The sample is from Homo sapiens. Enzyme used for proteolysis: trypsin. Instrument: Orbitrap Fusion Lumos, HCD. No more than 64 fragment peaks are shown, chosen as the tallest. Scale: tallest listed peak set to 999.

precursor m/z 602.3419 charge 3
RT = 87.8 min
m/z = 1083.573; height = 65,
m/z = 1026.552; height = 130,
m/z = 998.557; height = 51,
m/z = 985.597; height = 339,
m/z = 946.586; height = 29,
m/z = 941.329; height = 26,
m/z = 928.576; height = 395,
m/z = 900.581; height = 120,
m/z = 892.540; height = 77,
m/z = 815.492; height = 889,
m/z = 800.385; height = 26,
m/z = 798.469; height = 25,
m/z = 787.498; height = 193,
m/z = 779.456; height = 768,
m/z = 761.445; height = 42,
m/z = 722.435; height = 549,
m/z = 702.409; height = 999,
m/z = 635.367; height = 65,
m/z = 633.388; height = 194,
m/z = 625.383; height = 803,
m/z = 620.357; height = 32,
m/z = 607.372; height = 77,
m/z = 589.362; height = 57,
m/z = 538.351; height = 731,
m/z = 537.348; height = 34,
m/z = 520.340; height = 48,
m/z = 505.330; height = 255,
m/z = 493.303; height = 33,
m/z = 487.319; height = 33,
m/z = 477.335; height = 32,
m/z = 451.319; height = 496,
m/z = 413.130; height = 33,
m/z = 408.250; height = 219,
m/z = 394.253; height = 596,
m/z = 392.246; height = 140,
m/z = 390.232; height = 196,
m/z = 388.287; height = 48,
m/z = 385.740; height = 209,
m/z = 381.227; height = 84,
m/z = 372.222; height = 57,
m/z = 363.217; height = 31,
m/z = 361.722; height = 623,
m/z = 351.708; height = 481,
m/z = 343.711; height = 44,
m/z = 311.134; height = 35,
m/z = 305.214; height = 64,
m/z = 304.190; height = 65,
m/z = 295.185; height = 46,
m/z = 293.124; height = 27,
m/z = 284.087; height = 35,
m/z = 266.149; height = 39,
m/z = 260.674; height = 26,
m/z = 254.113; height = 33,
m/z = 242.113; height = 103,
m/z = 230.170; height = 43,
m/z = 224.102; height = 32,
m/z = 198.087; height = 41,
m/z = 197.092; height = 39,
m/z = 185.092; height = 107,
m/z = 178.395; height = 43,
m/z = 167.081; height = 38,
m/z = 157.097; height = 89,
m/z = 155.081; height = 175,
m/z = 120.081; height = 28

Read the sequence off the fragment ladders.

The neutral mass of the precursor (m/z 602.3419, 3+) is 1804.004 Da.

y ladder as read from the C-terminus, with water plus a proton (19.018) as the base:
y1 451.319: +432.301 = K(+304.21)
y2 538.351: +87.032 = S
y3 625.383: +87.032 = S
y4 722.435: +97.052 = P
y5 779.456: +57.021 = G
y6 892.540: +113.084 = L/I
Taking the last y ion from MH+ leaves 912.47 = an unresolved gap

b-ion series, N-terminus onward, starting at 1.007 (a proton):
b1 392.246: +391.239 = S with the terminal +304.21
b2 505.330: +113.084 = L/I
b3 633.388: +128.058 = Q
b4 800.385: +166.997 = S(+79.97)
b6 1026.552: +226.167 = perhaps L/I + L/I
b7 1083.573: +57.021 = G

Given the precursor mass, the b ion at 800.385 and the y ion at 892.540 break bonds that are 113.09 apart: L/I

This spectrum was matched to [TMTpro]-SLQS[Phospho]LLGPSSK[TMTpro], which has a computed mass of 1803.999 Da. The steps do not tell L from I, so the letters chosen there are not shown by the ladders.

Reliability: almost certain, 99%
Peak identities: 155.081 -> GP internal; 157.097 -> PS-CO internal; 167.081 -> PS-H2O internal; 185.092 -> PS internal; 224.102 -> GPS-H2O internal; 242.113 -> GPS internal; 260.674 -> y2-H2O(2+); 304.190 -> y3-H2O(2+); 305.214 -> whole tag; 361.722 -> y4(2+); 381.227 -> y5-H2O(2+); 390.232 -> y5(2+); 392.246 -> b1; 451.319 -> y1; 477.335 -> a2; 487.319 -> b2-H2O; 505.330 -> b2; 520.340 -> y2-H2O; 538.351 -> y2; 607.372 -> y3-H2O; 625.383 -> y3; 633.388 -> b3; 702.409 -> b4-H3PO4; 722.435 -> y4; 761.445 -> y5-H2O; 779.456 -> y5; 800.385 -> b4; 815.492 -> b5-H3PO4; 892.540 -> y6; 928.576 -> b6-H3PO4; 985.597 -> b7-H3PO4; 998.557 -> a6; 1026.552 -> b6; 1083.573 -> b7